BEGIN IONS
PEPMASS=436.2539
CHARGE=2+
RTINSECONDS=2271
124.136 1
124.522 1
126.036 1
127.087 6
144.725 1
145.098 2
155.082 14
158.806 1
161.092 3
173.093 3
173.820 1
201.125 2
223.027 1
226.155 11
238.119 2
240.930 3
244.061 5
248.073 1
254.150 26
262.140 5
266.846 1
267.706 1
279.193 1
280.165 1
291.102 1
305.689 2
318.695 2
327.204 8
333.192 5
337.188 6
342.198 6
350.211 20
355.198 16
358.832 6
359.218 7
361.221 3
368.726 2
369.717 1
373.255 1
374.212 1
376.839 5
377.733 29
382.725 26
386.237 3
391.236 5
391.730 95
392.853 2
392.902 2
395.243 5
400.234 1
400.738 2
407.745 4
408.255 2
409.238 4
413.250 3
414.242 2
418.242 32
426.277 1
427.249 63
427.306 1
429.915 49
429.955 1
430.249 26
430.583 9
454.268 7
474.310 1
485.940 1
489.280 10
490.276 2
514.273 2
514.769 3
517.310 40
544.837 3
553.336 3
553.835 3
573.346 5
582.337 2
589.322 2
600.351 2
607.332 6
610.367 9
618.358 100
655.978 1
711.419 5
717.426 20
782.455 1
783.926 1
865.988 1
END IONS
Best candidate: GPVTALSRA (65%) or GPVATLSRA (10%)
Neutral mass: 870.493 Da
Peak assignments (best match):
* 333.192 = y3
* 517.310 = y5
* 618.358 = y6
* 717.426 = y7
* 359.218 = y7++
* 407.745 = y8++
* 155.082 = b2
* 254.150 = b3
* 355.198 = b4
* 782.455 = b8
* 391.730 = b8++
* 600.351 = y6-H2O
* 350.211 = y7-H2O++
* 337.188 = b4-H2O
* 382.725 = b8-H2O++
* 127.087 = a2
* 226.155 = a3
* 327.204 = a4
* 427.249 = parent-H2O++
* 145.098 = TA-CO internal
* 173.093 = TA internal
* 201.125 = VT internal

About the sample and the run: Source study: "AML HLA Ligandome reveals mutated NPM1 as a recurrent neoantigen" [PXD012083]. The analysed material came from Homo sapiens. Experimental condition: material: peripheral blood mononuclear cells; clinical group: acute myeloid leukemia; extract: HLA-bound peptides (immunoprecipitation). Digestion protocol: none (no protease). Fragment ions were generated by CID.